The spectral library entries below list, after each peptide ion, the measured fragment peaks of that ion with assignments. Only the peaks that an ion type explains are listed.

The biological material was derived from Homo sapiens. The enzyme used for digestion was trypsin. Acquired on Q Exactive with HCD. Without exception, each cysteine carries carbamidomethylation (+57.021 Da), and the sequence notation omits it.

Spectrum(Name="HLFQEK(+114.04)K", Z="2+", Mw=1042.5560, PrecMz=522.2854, mz_values=[101.072, 101.108, 102.056, 110.072, 120.081, 129.103, 130.087, 147.113, 223.156, 233.165, 240.098, 251.151, 258.109, 261.158, 276.135, 315.167, 354.177, 371.241, 372.188, 380.209, 389.252, 398.219, 405.177, 500.247, 500.285, 513.282, 518.296, 526.280, 628.343, 629.328, 646.354, 647.314, 655.325, 775.408, 793.422, 897.455, 906.506], intensity_values=[2, 2, 4, 100, 5, 27, 13, 17, 83, 3, 2, 75, 2, 4, 7, 2, 5, 5, 6, 17, 28, 5, 4, 3, 7, 4, 10, 3, 4, 7, 6, 5, 6, 2, 37, 2, 12], ion=["imm(Q)", "imm(K)", "imm(E)", "imm(H)", "imm(F)", "y1-H2O+", "y1-NH3+", "y1+", "a2+", "int LF-CO", "int QE-H2O", "b2+", "int QE", "int LF", "int FQ", "y4-NH3++", "int EK(+114.04)-H2O", "y2-H2O+", "int EK(+114.04)", "b3-H2O+", "y2+", "b3+", "int FQE", "int QEK(+114.04)", "y3-H2O+", "parent-H2O++", "y3+", "b4+", "y4-H2O+", "y4-NH3+", "y4+", "int FQEK(+114.04)", "b5+", "y5-H2O+", "y5+", "b6+", "y6+"])
How sure: 99%

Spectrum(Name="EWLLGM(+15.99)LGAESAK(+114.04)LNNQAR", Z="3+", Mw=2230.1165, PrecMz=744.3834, mz_values=[101.072, 102.056, 159.092, 175.119, 242.150, 246.157, 288.135, 298.120, 316.130, 318.149, 371.195, 374.214, 375.170, 411.203, 429.214, 479.266, 488.258, 581.309, 602.303, 686.854, 687.352, 715.387, 813.427, 845.424, 957.526, 1028.560, 1115.595, 1244.631, 1315.667, 1372.695, 1485.768], intensity_values=[43, 23, 26, 100, 22, 31, 100, 87, 98, 42, 13, 20, 13, 62, 28, 13, 36, 19, 86, 13, 14, 98, 12, 26, 35, 22, 50, 33, 14, 30, 12], ion=["imm(Q)", "a1+", "imm(W)", "y1+", "int LGA", "y2+", "a2+", "b2-H2O+", "b2+", "int LGM(+15.99)", "int LGAE", "y3+", "int GM(+15.99)LG", "b3-H2O+", "b3+", "y7++", "y4+", "b5-H2O+", "y5+", "y12++", "y12++ isotope", "y6+", "y15-CH4SO++", "y15++", "y7+", "y8+", "y9+", "y10+", "y11+", "y12+", "y13+"])
How sure: 99%

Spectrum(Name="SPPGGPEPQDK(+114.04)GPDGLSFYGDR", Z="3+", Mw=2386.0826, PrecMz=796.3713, mz_values=[102.056, 115.051, 120.081, 127.087, 136.076, 155.082, 157.098, 167.082, 175.119, 185.093, 198.124, 212.103, 213.087, 226.119, 227.103, 252.135, 264.135, 270.110, 282.145, 284.124, 309.157, 339.167, 341.146, 347.168, 358.173, 396.188, 438.200, 486.230, 510.232, 535.253, 563.763, 583.285, 604.275, 622.286, 640.307, 657.302, 713.345, 744.334, 847.396, 857.418, 874.408, 883.412, 914.440, 962.425, 996.459, 996.964, 1024.972, 1029.465, 1053.479, 1093.009, 1093.504, 1102.010, 1126.521, 1183.541, 1425.672, 1765.816], intensity_values=[3, 3, 9, 4, 4, 6, 100, 4, 19, 39, 2, 7, 3, 7, 6, 2, 5, 5, 4, 6, 3, 4, 7, 11, 4, 5, 19, 2, 11, 10, 4, 8, 5, 11, 4, 11, 5, 30, 3, 5, 4, 17, 26, 3, 2, 5, 4, 5, 2, 2, 4, 19, 15, 20, 6, 3], ion=["imm(E)", "int GG", "imm(F)", "int PG-CO", "imm(Y)", "int PG", "a2+", "b2-H2O+", "y1+", "b2+", "int PQ-CO", "int PGG", "int PD", "int PQ", "int PE", "int PPG", "b3-H2O+", "int GPD", "b3+", "int GPE", "int PPGG", "b4+", "int PQD", "y3+", "int DK(+114.04)", "b5+", "int PGGPE", "int QDK(+114.04)", "y4+", "int PPGGPE", "y10++", "int PQDK(+114.04)", "b7-H2O+", "b7+", "int PQDK(+114.04)G", "y5+", "y12++", "y6+", "b9+", "y7+", "y15-H2O++", "y15++", "y8+", "b10+", "y17++", "y17++ isotope", "y18++", "y9+", "y19++", "y20-H2O++", "y20-NH3++", "y20++", "y10+", "y11+", "y12+", "y15+"])
How sure: 99%

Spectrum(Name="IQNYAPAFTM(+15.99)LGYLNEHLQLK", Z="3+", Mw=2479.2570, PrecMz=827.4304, mz_values=[101.072, 110.072, 120.081, 129.103, 130.087, 136.076, 141.103, 143.118, 147.113, 169.098, 171.113, 200.140, 214.155, 225.124, 228.135, 235.109, 240.135, 242.151, 243.110, 250.119, 251.151, 260.198, 278.114, 316.167, 339.168, 349.152, 356.194, 370.245, 371.230, 388.256, 406.173, 417.214, 477.212, 491.264, 501.340, 519.258, 564.250, 590.295, 638.400, 677.335, 767.443, 881.489, 888.460, 913.997, 945.998, 946.499, 981.510, 994.574, 1157.635, 1158.642, 1214.658, 1327.746], intensity_values=[20, 33, 63, 23, 13, 89, 17, 25, 20, 43, 12, 14, 7, 37, 9, 7, 5, 100, 19, 21, 5, 13, 39, 19, 6, 32, 31, 8, 11, 15, 10, 10, 9, 6, 16, 9, 9, 14, 15, 6, 6, 15, 15, 11, 21, 30, 7, 15, 6, 7, 32, 10], ion=["imm(Q)", "imm(H)", "imm(F)", "y1-H2O+", "y1-NH3+", "imm(Y)", "int AP-CO", "int LG-CO", "y1+", "int AP", "int LG", "int LN-CO", "a2+", "b2-NH3+", "int LN", "int YA", "int APA", "b2+", "int QN", "int NY-CO", "int HL", "y2+", "int NY", "int PAF", "b3-NH3+", "int NYA", "b3+", "y3-H2O+", "y3-NH3+", "y3+", "int QNY", "int PAFT", "int QNYA", "a4+", "y4+", "b4+", "int PAFTM(+15.99)", "b5+", "y5+", "int PAFTM(+15.99)L", "y6+", "y7+", "y15-H2O++", "y16-CH4SO++", "y16++", "y16++ isotope", "y17++", "y8+", "y9+", "y9+ isotope", "y10+", "y11+"])
How sure: 99%

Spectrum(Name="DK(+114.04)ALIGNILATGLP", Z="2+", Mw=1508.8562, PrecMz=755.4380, mz_values=[116.071, 229.155, 268.167, 358.174, 413.726, 429.211, 470.268, 526.810, 542.294, 655.380, 712.401, 826.444, 922.503, 939.521], intensity_values=[100, 10, 9, 7, 5, 9, 14, 5, 10, 13, 4, 13, 5, 23], ion=["y1+", "y2+", "y3-H2O+", "b2+", "b7++", "b3+", "b8++", "b9++", "b4+", "b5+", "b6+", "b7+", "b8-NH3+", "b8+"])
How sure: 99%